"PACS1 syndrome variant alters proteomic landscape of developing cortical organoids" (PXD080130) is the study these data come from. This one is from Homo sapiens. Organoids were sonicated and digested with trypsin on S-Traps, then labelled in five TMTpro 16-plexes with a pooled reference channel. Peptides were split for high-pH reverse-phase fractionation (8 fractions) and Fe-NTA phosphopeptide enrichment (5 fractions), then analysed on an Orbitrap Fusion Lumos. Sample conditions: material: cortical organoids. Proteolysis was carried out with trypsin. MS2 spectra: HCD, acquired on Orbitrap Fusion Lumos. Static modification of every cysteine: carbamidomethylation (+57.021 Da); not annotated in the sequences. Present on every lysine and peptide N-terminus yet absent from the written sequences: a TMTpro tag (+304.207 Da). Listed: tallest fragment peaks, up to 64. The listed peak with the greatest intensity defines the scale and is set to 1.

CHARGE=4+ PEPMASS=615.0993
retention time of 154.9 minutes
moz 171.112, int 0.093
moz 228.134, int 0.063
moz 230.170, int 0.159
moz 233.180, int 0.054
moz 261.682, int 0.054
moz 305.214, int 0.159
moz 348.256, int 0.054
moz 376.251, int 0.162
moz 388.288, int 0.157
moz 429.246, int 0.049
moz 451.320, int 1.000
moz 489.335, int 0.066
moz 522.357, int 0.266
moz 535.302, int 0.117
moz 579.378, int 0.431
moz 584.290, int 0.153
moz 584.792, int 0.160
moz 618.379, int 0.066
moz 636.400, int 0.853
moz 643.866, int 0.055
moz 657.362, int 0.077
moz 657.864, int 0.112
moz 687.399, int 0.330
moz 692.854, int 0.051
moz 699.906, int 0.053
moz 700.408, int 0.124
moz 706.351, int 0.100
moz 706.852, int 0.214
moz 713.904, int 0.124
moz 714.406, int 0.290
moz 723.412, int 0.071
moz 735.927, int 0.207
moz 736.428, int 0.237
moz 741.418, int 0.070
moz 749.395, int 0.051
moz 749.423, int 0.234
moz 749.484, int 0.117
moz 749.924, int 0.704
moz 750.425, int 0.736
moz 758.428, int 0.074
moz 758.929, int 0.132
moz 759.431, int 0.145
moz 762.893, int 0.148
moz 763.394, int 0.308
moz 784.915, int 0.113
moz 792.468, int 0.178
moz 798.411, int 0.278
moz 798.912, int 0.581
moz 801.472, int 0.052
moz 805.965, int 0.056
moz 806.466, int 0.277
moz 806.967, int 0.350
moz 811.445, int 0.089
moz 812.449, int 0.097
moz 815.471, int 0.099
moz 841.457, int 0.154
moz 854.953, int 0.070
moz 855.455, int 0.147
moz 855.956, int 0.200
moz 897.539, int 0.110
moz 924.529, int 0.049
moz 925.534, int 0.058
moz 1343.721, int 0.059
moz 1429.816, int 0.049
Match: ALES[+79.9663]PERPFLAILGGAK, 99%
Mods: phosphorylation on S4; Theoretical neutral mass: 2456.3689 Da; Error: -0.3 ppm; Species: Homo sapiens; Neutral mass: 2456.368 Da; Residues the ladder does not order: S4-R7, P8-F9
Peak labels: int. LGG 228.134; y2(2+) 261.682; whole tag 305.214; a1 348.256; b1 376.251; int. PFLA 429.246; y1 451.320; b2 489.335; y2 522.357; b7-98(2+) 535.302; y3 579.378; b7(2+) 584.290; b7(2+) isotope 584.792; b3 618.379; y4 636.400; b9-98(2+) 657.362; b9-98(2+) isotope 657.864; b4-98 687.399; b9(2+) 706.351; b10-98(2+) 713.904; b11-98(2+) 749.423; y5 749.484; b10(2+) 762.893; b11(2+) 798.411; b12-98(2+) 805.965; b12(2+) 854.953